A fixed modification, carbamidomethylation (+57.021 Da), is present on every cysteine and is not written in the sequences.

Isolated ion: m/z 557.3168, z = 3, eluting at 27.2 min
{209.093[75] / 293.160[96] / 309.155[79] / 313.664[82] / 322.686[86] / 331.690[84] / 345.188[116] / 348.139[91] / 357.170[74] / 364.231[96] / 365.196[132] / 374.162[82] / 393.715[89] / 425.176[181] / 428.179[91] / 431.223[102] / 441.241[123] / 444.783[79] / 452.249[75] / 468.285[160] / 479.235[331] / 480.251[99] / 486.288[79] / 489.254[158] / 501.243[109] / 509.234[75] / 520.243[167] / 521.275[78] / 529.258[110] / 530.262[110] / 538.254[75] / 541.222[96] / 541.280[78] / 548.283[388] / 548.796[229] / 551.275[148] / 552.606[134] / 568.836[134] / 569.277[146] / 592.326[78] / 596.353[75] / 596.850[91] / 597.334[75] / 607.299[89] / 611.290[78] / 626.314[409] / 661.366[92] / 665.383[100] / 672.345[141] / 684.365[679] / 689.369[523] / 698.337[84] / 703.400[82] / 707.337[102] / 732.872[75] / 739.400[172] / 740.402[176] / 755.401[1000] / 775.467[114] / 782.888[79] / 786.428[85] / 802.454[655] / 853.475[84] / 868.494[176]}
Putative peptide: NNLHPIILASEAHLK
ID confidence: confident, 99%
Modifications: none; Formula: C75H124N22O21; Calculated mass: 1668.9311 Da; Mass error: -1.5 ppm; Cleavages seen: 7 of 14; Order not fixed by the main ion series: N1-H4, P5-I6, A12-K15
Interpreted peaks:
{209.093[75] (n/a) / 293.160[96] (n/a) / 309.155[79] (n/a) / 313.664[82] (n/a) / 322.686[86] (n/a) / 331.690[84] (n/a) / 345.188[116] (b6++) / 348.139[91] (n/a) / 357.170[74] (n/a) / 364.231[96] (n/a) / 365.196[132] (n/a) / 374.162[82] (n/a) / 393.715[89] (n/a) / 425.176[181] (internal SEAH) / 428.179[91] (n/a) / 431.223[102] (n/a) / 441.241[123] (n/a) / 444.783[79] (n/a) / 452.249[75] (n/a) / 468.285[160] (y4+) / 479.235[331] (b4+) / 480.251[99] (n/a) / 486.288[79] (n/a) / 489.254[158] (n/a) / 501.243[109] (n/a) / 509.234[75] (n/a) / 520.243[167] (n/a) / 521.275[78] (n/a) / 529.258[110] (n/a) / 530.262[110] (n/a) / 538.254[75] (n/a) / 541.222[96] (n/a) / 541.280[78] (n/a) / 548.283[388] (n/a) / 548.796[229] (n/a) / 551.275[148] (n/a) / 552.606[134] (n/a) / 568.836[134] (n/a) / 569.277[146] (n/a) / 592.326[78] (n/a) / 596.353[75] (y11++) / 596.850[91] (y11++ 13C) / 597.334[75] (y5+) / 607.299[89] (n/a) / 611.290[78] (n/a) / 626.314[409] (n/a) / 661.366[92] (n/a) / 665.383[100] (n/a) / 672.345[141] (b6-NH3+) / 684.365[679] (y6+) / 689.369[523] (b6+) / 698.337[84] (n/a) / 703.400[82] (n/a) / 707.337[102] (n/a) / 732.872[75] (n/a) / 739.400[172] (n/a) / 740.402[176] (n/a) / 755.401[1000] (y7+) / 775.467[114] (n/a) / 782.888[79] (n/a) / 786.428[85] (n/a) / 802.454[655] (b7+) / 853.475[84] (n/a) / 868.494[176] (y8+)}

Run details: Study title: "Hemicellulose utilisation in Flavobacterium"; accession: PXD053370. The sample derives from Flavobacterium sp. F52. Recorded for this sample: strain: DSM2064 (UW101); material: whole cells; medium: minimal A medium with glucose. Proteins were subjected to digestion with trypsin. MS instrument: Orbitrap Fusion.